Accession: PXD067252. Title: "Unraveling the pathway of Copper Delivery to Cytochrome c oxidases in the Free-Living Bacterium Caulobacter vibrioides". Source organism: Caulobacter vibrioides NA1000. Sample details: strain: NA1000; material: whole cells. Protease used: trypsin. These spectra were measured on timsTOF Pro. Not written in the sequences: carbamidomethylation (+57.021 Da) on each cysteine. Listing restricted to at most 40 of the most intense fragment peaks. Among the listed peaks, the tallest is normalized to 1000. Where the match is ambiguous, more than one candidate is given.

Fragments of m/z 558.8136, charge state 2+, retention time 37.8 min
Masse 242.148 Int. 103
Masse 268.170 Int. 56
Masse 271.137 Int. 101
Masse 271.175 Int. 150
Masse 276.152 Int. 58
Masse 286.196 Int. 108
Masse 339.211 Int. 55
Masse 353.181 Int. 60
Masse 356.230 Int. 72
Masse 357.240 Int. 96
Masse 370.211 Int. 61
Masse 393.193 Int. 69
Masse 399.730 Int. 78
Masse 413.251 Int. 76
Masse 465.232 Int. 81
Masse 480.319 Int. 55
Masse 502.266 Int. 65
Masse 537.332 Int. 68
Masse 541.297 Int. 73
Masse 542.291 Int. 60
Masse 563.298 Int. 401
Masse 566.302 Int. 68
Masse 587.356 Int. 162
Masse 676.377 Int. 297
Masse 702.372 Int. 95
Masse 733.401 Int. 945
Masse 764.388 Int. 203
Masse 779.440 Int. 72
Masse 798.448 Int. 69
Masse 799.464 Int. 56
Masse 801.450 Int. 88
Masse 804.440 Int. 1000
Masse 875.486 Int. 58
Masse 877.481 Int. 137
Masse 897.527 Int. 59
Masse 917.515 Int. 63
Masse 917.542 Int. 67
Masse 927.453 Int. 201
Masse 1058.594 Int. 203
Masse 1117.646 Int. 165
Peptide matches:
  GAALAGLVAMSR (0.99)
Modified residues: none
Molecular formula: C47H85N15O14S
Cleavages seen: 6 of 11
Species: Caulobacter vibrioides
Order not shown by the fragments: G1-A3, V8-A9, M10-R12
Peak annotations:
ion	m/z
int(LAG)	242.148
y3	393.193
y5	563.298
y6	676.377
y7	733.401
y8	804.440
y9	917.515